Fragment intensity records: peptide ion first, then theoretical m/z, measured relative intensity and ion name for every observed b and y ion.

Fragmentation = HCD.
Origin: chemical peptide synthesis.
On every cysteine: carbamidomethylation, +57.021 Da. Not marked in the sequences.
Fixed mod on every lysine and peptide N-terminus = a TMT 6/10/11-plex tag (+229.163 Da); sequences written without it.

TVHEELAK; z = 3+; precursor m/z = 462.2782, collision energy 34
```
(224.1601,1) [y2 2+]
(284.1762,85) [b3 2+]
(331.2179,18) [b1]
(348.6975,80) [b4 2+]
(376.2757,52) [y1]
(413.2188,88) [b5 2+]
(430.2863,94) [b2]
(447.3128,100) [y2]
(469.7609,11) [b6 2+]
(478.2741,5) [y6 2+]
(560.3969,54) [y3]
(567.3452,42) [b3]
(689.4395,37) [y4]
(696.3878,9) [b4]
(818.4821,17) [y5]
(825.4304,9) [b5]
(1009.5516,1) [b7]
```

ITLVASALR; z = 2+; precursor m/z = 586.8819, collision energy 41
```
(175.1190,100) [y1]
(288.2030,28) [y2]
(343.2543,37) [b1]
(359.2401,6) [y3]
(444.3019,32) [b2]
(446.2722,7) [y4]
(517.3093,14) [y5]
(557.3860,64) [b3]
(616.3777,14) [y6]
(656.4544,47) [b4]
(727.4915,33) [b5]
(729.4617,14) [y7]
(814.5236,28) [b6]
(830.5094,47) [y8]
(885.5607,12) [b7]
```

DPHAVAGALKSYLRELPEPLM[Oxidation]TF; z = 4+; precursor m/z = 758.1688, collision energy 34
```
(166.0863,17) [y1]
(267.1339,25) [y2]
(290.1581,29) [b3 2+]
(325.6766,28) [b4 2+]
(345.1971,100) [b1]
(375.2108,8) [b5 2+]
(410.7294,5) [b6 2+]
(414.1693,6) [y3]
(439.2401,1) [b7 2+]
(442.2499,5) [b2]
(474.7587,2) [b8 2+]
(579.3088,5) [b3]
(624.3062,5) [y5]
(646.7157,2) [b14 3+]
(650.3459,3) [b4]
(689.7299,8) [b15 3+]
(709.9296,3) [b10 2+]
(727.4246,16) [b16 3+]
(749.4144,3) [b5]
(759.7755,4) [b17 3+]
(794.1098,8) [y19 3+]
(802.7897,84) [b18 3+]
(834.9773,1) [b12 2+]
(835.1406,20) [b19 3+]
(872.8353,42) [b20 3+]
(891.5193,2) [b13 2+]
(921.8471,14) [b21 3+]
(1034.0912,1) [b15 2+]
(1061.5941,1) [b9]
(1090.6332,3) [b16 2+]
(1105.6083,2) [y17 2+]
(1141.1268,2) [y18 2+]
(1190.6610,2) [y19 2+]
(1203.6809,3) [b18 2+]
```

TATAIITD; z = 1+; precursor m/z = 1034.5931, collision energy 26
```
(331.2179,5) [b1]
(402.2550,9) [b2]
(503.3027,15) [b3]
(574.3398,43) [b4]
(687.4238,100) [b5]
(800.5079,94) [b6]
(901.5556,42) [b7]
```

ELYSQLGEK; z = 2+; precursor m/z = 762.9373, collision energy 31
```
(359.2128,81) [b1]
(376.2757,94) [y1]
(472.2969,76) [b2]
(505.3183,15) [y2]
(562.3398,100) [y3]
(635.3602,64) [b3]
(675.4238,51) [y4]
(722.3922,35) [b4]
(803.4824,32) [y5]
(850.4508,60) [b5]
(890.5145,79) [y6]
(963.5349,65) [b6]
(1020.5563,19) [b7]
(1053.5778,73) [y7]
(1149.5989,59) [b8]
(1166.6619,73) [y8]
```